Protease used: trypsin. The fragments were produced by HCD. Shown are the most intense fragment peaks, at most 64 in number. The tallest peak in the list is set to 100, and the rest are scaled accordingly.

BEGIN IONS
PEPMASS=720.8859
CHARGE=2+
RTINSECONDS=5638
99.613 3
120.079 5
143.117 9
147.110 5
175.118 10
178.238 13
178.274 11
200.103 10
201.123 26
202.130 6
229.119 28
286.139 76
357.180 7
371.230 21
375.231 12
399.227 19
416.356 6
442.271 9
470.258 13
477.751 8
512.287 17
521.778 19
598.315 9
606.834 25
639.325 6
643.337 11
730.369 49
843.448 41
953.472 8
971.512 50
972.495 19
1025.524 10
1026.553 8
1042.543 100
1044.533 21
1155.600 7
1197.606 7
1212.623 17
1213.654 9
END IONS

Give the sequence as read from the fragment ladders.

For the precursor at m/z 720.8859 in charge state 2+, the neutral mass is 1439.757 Da.

y series read C-terminus first; origin at water plus a proton (19.018):
y1 175.118: +156.100 = R
y3 375.231: +200.113 = tentatively L/I + S, or T + V, order unknown
y4 512.287: +137.056 = H
y5 643.337: +131.050 = M
y6 730.369: +87.032 = S
y7 843.448: +113.079 = L/I
y8 971.512: +128.064 = Q
y9 1042.543: +71.031 = A
From the last y ion to the whole peptide (MH+): 398.22 = a gap, left open

From the N-terminus, the b series, with one proton (1.007) as its origin:
b2 229.119: +228.112 = tentatively D + L/I, or E + V, or M + P, order unknown
b3 286.139: +57.020 = G
b4 399.227: +113.088 = L/I
b5 470.258: +71.031 = A
b6 598.315: +128.057 = Q

Putting the steps together: [228.112 Da]GLAQLSMH[200.113 Da]R. This is not a full sequence. L is written for L/I.

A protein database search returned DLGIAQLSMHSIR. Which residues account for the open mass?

228.112 = DL (calculated 228.111)
200.113 = SI (calculated 200.116)
Its calculated mass is 1439.755 Da, and the precursor gives 1439.757.

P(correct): 0.99
Assignments: 175.12 y1, 375.23 y3, 512.29 y4, 643.34 y5, 730.37 y6, 843.45 y7, 971.51 y8, 1042.54 y9, 521.78 y9^2, 606.83 y11^2, 229.12 b2, 286.14 b3, 399.23 b4, 470.26 b5, 598.32 b6, 357.18 y6-NH3^2, 477.75 y8-NH3^2, 1025.52 y9-NH3, 201.12 a2, 371.23 a4, 200.10 int. AQ